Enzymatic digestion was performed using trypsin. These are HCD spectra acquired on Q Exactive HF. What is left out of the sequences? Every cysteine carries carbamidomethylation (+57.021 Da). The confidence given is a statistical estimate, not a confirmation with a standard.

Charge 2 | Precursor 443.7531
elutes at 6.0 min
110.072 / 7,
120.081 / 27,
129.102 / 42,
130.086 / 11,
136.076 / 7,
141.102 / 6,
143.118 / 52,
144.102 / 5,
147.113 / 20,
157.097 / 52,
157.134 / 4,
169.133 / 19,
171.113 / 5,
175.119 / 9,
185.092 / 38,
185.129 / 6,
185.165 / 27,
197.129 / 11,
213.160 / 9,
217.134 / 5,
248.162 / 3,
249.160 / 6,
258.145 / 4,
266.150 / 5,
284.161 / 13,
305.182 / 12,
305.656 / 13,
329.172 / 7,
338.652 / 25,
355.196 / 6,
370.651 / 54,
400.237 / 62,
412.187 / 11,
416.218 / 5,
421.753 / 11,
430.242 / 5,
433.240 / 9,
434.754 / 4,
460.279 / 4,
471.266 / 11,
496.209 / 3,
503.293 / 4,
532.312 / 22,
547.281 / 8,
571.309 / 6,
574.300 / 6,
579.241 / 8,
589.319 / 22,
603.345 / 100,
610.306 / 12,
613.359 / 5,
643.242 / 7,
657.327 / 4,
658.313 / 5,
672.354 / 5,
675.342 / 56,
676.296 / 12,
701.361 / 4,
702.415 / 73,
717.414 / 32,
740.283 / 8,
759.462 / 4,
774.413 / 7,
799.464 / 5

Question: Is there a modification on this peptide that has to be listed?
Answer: No, none to report.

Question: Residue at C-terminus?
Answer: K = lysine.

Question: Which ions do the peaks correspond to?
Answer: 147.11 [y1], 248.16 [y2], 305.18 [y3], 433.24 [y4], 532.31 [y5], 603.35 [y6], 702.42 [y7], 799.46 [y8], 400.24 [y8++], 185.09 [b2], 284.16 [b3], 355.20 [b4], 129.10 [y1-H2O], 130.09 [y1-NH3], 416.22 [y4-NH3], 258.15 [y5-NH3++], 266.15 [b3-H2O], 157.10 [a2], 143.12 [int. VA-CO], 169.13 [int. PV-CO], 171.11 [int. VA], 197.13 [int. PV]

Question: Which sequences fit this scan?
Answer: SPVAVQGTK
Chance of being right: 99%
Not ruled out: none close